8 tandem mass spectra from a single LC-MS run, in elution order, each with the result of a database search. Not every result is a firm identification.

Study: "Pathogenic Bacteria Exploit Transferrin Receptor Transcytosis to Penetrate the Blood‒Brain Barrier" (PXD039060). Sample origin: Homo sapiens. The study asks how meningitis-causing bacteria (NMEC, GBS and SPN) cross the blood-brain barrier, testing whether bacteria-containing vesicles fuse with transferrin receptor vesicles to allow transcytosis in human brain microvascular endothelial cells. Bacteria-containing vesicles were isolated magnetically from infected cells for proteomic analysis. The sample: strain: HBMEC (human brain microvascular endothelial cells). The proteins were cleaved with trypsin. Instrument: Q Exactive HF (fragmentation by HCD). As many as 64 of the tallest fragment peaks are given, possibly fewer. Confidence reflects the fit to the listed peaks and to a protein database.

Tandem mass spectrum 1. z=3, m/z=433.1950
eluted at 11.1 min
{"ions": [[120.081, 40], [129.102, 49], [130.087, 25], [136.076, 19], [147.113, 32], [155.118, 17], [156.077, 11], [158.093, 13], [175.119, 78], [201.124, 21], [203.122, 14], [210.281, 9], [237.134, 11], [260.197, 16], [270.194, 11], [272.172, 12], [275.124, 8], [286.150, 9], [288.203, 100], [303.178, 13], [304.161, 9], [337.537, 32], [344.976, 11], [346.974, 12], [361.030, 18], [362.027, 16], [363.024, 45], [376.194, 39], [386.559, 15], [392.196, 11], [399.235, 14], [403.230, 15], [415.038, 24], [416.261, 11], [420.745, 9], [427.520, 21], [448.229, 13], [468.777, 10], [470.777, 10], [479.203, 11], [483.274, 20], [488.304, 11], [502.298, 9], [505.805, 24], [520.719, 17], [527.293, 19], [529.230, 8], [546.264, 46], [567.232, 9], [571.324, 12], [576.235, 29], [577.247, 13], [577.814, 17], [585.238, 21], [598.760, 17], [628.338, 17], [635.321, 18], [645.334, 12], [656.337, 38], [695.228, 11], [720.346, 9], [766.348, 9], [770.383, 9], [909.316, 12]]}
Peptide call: unassigned
Observed mass: 1296.563 Da

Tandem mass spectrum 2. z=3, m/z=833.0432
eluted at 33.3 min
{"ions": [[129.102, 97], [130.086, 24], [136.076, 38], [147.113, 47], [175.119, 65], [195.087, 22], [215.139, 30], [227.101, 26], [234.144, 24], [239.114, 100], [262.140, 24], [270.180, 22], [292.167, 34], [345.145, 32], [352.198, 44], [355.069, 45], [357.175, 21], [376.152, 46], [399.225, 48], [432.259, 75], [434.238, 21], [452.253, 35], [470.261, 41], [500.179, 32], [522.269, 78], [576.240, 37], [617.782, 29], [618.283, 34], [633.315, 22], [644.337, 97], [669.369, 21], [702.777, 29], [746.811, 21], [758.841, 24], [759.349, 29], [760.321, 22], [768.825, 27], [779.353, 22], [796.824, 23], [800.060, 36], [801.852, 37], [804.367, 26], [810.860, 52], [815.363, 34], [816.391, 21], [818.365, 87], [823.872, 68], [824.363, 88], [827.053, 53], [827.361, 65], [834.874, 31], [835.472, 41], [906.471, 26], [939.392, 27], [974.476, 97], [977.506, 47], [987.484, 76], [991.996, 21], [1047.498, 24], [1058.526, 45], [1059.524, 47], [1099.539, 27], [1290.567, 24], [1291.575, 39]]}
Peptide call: THIQDNHDGTYTVAYVPDVTGR with a calcium ion in place of two protons (+37.947 Da) (unlocalised)
ID confidence: 0.40
Lower-ranked matches: none of these (prob. 0.60)
Observed mass: 2496.108 Da
Peak assignments: b2 = 239.114 | y6 = 644.337 | y4 = 432.259 | y1 = 175.119 | p-NH3^3+ = 827.361 | y9 = 977.506 | b3 = 352.198 | imm(Y) = 136.076 | b8^2+ = 500.179 | y8 = 906.471 | IQD internal = 357.175

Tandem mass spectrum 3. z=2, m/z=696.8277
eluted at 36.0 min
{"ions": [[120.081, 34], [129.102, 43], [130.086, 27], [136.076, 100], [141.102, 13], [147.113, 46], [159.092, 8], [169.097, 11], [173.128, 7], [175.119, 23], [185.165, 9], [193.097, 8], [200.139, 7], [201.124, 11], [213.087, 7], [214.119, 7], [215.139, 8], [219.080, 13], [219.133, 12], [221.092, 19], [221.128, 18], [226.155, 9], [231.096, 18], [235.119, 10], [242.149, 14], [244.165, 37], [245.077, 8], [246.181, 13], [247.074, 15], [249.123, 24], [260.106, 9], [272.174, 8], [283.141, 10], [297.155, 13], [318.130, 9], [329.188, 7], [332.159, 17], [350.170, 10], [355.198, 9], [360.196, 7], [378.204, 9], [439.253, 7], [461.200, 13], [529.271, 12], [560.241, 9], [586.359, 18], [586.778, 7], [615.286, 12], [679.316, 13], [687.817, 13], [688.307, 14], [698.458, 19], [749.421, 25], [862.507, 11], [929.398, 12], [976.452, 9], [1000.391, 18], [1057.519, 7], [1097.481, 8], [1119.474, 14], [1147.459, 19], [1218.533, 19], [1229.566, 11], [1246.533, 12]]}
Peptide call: YGDSGEQIAGFVK + a sodium ion in place of a proton (+21.982 Da) (site open)
ID confidence: 0.90
Observed mass: 1391.641 Da
Peak assignments: imm(Y) = 136.076 | y1 = 147.113 | y1-H2O = 129.102 | imm(F) = 120.081 | y1-NH3 = 130.086 | a12 = 1218.533 | b2 = 221.092 | b11 = 1147.459 | b10 = 1000.391 | p-NH3^2+ = 688.307 | IAG internal = 242.149 | p-H2O^2+ = 687.817 | y2 = 246.181 | y10^2+ = 529.271 | y12^2+ = 615.286 | b12 = 1246.533 | y12 = 1229.566 | a2 = 193.097 | y11^2+ = 586.778 | y10 = 1057.519

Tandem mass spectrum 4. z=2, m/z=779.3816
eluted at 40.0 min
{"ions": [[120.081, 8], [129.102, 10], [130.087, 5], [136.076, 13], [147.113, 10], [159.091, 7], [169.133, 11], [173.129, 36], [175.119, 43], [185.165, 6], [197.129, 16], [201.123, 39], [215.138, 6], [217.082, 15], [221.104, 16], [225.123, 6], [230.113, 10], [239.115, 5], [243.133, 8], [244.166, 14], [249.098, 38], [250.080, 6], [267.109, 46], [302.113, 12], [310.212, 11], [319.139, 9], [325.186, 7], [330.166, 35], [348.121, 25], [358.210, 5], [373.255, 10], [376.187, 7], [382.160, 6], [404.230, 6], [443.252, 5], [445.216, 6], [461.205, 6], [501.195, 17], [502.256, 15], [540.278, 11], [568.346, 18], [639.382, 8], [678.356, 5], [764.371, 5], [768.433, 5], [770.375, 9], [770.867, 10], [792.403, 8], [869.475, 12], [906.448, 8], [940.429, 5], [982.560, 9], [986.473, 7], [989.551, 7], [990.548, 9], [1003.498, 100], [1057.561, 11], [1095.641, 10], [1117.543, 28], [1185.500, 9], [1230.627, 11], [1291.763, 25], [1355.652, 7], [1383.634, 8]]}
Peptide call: no peptide assigned
Observed mass: 1556.749 Da

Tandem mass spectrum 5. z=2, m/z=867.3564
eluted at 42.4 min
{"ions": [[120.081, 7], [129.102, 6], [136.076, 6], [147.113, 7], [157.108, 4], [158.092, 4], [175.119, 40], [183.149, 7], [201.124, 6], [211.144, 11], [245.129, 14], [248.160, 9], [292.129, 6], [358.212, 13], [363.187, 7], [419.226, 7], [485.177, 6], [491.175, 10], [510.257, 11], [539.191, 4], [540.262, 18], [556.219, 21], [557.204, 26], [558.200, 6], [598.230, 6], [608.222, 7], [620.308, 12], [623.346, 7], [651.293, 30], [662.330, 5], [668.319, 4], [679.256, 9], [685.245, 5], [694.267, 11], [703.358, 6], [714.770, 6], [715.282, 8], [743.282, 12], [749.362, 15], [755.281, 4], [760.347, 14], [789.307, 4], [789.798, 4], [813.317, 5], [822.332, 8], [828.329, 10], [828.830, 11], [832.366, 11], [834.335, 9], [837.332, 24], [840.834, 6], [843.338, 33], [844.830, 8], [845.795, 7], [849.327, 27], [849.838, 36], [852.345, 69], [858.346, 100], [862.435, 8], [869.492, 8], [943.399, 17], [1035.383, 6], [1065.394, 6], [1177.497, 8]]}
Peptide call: FAQPGSFEYEYAMR with a potassium ion in place of a proton (+37.956 Da); the site is not settled
ID confidence: 0.40
Lower-ranked matches: none of these (prob. 0.60)
Observed mass: 1732.698 Da
Peak assignments: p-H2O^2+ = 858.346 | y1 = 175.119 | y5-H2O = 651.293 | y4 = 540.262 | y6 = 832.366 | y11^2+ = 694.267 | y7-H2O^2+ = 491.175 | imm(F) = 120.081 | y9-H2O^2+ = 608.222 | imm(Y) = 136.076 | b9 = 1065.394 | GSF internal = 292.129 | y1-NH3 = 158.092 | y1-H2O = 157.108

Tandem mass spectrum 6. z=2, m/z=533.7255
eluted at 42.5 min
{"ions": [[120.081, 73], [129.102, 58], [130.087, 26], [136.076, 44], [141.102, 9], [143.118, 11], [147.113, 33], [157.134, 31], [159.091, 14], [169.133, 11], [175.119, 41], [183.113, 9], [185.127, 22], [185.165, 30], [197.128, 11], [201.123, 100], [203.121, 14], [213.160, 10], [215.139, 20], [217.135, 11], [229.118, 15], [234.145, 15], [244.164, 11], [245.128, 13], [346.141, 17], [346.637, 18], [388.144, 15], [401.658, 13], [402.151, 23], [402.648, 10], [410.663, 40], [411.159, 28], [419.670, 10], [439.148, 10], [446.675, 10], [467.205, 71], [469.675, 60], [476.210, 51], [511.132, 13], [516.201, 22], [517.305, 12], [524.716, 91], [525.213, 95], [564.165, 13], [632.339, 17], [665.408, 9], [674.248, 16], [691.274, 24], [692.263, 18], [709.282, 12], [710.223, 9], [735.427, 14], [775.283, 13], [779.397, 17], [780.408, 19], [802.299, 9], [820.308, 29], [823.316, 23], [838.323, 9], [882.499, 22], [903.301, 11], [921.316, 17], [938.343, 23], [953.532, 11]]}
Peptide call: DIEDVFYK with a calcium ion in place of two protons (+37.947 Da); the site is not settled
ID confidence: 0.90
Observed mass: 1065.436 Da
Peak assignments: a2 = 201.123 | p-NH3^2+ = 525.213 | p-H2O^2+ = 524.716 | imm(F) = 120.081 | y7-H2O^2+ = 467.205 | y1-H2O = 129.102 | y7^2+ = 476.210 | imm(Y) = 136.076 | y6-H2O^2+ = 410.663 | y1 = 147.113 | y6-H2O = 820.308 | y6-NH3^2+ = 411.159 | y1-NH3 = 130.087 | y5-H2O = 691.274 | y5-NH3^2+ = 346.637 | y5-NH3 = 692.263 | y5-H2O^2+ = 346.141 | b2 = 229.118 | b4 = 511.132 | y5 = 709.282 | y6^2+ = 419.670 | y6 = 838.323

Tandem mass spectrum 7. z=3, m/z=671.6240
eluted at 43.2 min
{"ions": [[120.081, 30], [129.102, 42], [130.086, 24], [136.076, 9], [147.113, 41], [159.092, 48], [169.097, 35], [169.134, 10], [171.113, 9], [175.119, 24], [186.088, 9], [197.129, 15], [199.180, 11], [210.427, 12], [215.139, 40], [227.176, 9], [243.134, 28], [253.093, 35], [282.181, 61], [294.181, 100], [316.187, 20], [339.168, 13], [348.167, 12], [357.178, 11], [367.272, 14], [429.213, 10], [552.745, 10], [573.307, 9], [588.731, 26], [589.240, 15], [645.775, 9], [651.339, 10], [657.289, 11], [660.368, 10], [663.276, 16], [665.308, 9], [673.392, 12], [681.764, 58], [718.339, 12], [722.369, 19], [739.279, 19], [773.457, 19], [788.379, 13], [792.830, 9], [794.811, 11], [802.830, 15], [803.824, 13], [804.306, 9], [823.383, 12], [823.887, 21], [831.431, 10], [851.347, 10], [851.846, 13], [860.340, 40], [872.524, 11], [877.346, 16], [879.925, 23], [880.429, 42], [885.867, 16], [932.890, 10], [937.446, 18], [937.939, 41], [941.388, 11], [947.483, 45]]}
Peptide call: IEWLESHQDADIEDFK plus a calcium ion in place of two protons (+37.947 Da), site not determined
ID confidence: 0.40
Lower-ranked matches: none of these (prob. 0.60)
Observed mass: 2011.850 Da
Peak assignments: y2 = 294.181 | b11^2+ = 681.764 | imm(W) = 159.092 | y1-H2O = 129.102 | y1 = 147.113 | a2 = 215.139 | b14^2+ = 860.340 | imm(F) = 120.081 | b2 = 243.134 | b9^2+ = 588.731 | y1-NH3 = 130.086 | y14-NH3^2+ = 877.346 | y14^2+ = 885.867 | b13^2+ = 802.830 | y15-H2O^2+ = 941.388 | y5 = 651.339 | b3 = 429.213 | y13^2+ = 792.830

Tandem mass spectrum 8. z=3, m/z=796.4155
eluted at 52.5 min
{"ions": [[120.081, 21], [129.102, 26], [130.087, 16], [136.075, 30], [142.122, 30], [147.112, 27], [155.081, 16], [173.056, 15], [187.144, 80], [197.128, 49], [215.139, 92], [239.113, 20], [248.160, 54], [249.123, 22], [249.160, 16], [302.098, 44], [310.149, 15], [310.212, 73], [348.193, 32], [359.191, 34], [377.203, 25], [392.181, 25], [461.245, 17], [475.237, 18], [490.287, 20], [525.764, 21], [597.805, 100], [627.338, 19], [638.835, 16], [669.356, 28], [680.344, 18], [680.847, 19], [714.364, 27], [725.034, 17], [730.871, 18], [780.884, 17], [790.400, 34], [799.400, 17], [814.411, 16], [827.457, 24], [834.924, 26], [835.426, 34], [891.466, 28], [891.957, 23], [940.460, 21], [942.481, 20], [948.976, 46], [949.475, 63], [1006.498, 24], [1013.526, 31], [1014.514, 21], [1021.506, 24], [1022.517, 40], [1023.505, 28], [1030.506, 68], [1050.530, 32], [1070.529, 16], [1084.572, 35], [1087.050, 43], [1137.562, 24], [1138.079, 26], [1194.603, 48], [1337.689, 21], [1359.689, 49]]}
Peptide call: no confident match
Observed mass: 2386.225 Da